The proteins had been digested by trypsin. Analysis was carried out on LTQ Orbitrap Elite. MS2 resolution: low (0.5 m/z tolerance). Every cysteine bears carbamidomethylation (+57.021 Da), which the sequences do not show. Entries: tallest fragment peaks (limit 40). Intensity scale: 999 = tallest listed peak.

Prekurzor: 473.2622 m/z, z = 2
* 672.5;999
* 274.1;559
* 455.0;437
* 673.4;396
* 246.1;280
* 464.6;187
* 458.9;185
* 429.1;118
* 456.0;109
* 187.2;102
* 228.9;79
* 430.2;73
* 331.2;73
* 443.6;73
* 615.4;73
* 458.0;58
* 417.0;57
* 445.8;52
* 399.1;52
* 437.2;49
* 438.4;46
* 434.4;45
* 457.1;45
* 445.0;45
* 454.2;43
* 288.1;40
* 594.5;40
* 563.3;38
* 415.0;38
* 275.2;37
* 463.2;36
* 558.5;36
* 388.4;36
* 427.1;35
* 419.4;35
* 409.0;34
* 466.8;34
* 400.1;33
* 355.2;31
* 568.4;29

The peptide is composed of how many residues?
10 residues long.

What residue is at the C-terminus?
Lysine, symbol K.

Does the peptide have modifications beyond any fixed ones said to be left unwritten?
None.

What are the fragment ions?
672.5 y8, 274.1 b2, 427.1 b5-H2O, 246.1 a2, 464.6 p-H2O 2+, 673.4 y8 isotope

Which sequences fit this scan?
{"SWGGGLGLAK": 0.99}

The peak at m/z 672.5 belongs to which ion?
You are looking at y8 at m/z 672.5, which corresponds to the last 8 residues (GGGLGLAK), charge 1+.

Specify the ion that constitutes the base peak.
The ion y8 accounts for m/z 672.5: the last 8 residues (GGGLGLAK), charge 1+.

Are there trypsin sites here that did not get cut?
Count: 0.